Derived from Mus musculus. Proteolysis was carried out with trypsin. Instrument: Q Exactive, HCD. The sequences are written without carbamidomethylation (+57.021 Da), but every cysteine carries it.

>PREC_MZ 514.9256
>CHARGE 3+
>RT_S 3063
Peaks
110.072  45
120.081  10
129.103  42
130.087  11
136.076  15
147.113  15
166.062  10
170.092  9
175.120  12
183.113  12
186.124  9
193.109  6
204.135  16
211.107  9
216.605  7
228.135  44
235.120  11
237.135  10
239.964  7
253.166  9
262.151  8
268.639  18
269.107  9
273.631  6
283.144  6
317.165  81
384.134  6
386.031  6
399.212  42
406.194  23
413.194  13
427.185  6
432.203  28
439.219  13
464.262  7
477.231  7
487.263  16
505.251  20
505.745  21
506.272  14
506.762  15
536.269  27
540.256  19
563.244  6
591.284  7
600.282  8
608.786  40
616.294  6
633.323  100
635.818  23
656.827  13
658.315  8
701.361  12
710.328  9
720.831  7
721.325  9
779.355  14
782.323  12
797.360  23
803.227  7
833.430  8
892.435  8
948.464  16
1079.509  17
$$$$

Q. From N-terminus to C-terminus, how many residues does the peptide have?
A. Number of residues: 13.

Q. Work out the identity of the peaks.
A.
- y5, 633.32
- y5++, 317.17
- H immonium, 110.07
- b2, 228.14
- y3, 399.21
- y10++, 608.79
- y4, 536.27
- y10+++, 406.19
- b7, 797.36
- y9++, 540.26
- y4++, 268.64
- y9, 1079.51
- y8, 948.46
- b7-H2O, 779.36
- y11+++, 439.22
- int(PH), 235.12
- int(VH), 237.14
- b6, 710.33
- b2-NH3, 211.11
- int(HM), 269.11
- y11++, 658.32
- b8-H2O, 892.44
- y7, 833.43
- y2, 262.15
- y12+++, 477.23
- b4, 464.26
- int(HMD), 384.13
- y5-NH3, 616.29

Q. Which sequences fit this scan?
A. LNVHMDSIPHHRS [confident]